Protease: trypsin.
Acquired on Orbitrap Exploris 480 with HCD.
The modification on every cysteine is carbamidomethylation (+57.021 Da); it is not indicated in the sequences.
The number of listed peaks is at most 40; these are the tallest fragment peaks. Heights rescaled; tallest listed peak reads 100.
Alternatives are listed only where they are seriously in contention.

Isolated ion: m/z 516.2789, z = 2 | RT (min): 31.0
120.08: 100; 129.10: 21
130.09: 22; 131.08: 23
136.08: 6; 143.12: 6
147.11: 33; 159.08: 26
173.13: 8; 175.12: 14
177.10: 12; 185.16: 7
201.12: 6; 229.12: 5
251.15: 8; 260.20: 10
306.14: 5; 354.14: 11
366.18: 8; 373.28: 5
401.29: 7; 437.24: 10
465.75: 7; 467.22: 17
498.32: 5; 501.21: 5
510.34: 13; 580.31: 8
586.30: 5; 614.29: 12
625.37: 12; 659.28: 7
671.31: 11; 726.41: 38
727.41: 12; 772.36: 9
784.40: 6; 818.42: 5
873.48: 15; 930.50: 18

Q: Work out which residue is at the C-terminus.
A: K, lysine.

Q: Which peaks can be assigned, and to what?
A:
F immonium	120.08
y6	726.41
y1	147.11
b2	159.08
a2	131.08
y1-NH3	130.09
y1-H2O	129.10
y8	930.50
int(TDHL)	467.22
y7	873.48
y4	510.34
y5	625.37
int(TDH)	354.14
y7++	437.24
y2	260.20
b7	772.36
int(DHL)	366.18
int(HL)	251.15
y8++	465.75
b6	659.28
y3	373.28
b3	306.14
int(FTDH)	501.21

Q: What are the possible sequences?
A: TGFTDHLIK [confident, 99%]